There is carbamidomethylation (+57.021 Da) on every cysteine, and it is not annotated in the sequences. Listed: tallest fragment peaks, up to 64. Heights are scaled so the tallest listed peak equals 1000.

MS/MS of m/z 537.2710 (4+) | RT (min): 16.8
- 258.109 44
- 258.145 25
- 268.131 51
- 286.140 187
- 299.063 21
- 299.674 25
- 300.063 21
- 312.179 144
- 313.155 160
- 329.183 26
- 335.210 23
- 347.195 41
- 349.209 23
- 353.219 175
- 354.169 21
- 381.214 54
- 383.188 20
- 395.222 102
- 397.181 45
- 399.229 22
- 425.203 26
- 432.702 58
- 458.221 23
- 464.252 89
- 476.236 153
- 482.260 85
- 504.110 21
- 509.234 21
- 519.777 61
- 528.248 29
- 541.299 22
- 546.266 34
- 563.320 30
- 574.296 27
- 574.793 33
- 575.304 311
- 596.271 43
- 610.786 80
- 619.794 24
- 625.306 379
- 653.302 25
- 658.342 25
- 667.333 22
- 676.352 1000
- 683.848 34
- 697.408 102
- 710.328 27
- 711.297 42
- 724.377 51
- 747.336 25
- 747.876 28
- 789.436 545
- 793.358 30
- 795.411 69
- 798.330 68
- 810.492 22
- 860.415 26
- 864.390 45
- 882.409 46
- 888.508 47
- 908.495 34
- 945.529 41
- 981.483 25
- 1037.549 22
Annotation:
y2	312.18
y5++	313.16
int. GTAV	329.18
b9-H2O++	397.18
b10-H2O++	432.70
y4	528.25
b12-H2O++	546.27
y10-H2O++	574.30
y10-NH3++	574.79
b13-H2O++	610.79
b13++	619.79
y5	625.31
b7	653.30
b14-H2O++	667.33
b8	710.33
y6	724.38
b9-H2O	793.36
y7	795.41
b10-H2O	864.39
b10	882.41
y8	908.50
b11	981.48
y9	1037.55
Putative peptide: TAHGQGTGTAVQELAVPTDHR
Probability correct: 0.99
Mods: none | Error: -0.7 ppm | Explained intensity: 28% | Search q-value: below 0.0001
Apparently also in the isolation window: EGVITVEEAK [z=2] - b3 286.14, y3 347.20, y4 476.24, y5 575.30, y6 676.35, y7 789.44, y8 888.51, y9 945.53

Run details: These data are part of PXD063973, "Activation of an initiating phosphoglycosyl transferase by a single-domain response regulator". The specimen is from Myxococcus xanthus DK 1622. Conditions of this sample: strain: DK1622 background; material: cells. Enzymatic digestion was performed using trypsin. The instrument was Orbitrap Exploris 480, and the fragmentation method was HCD.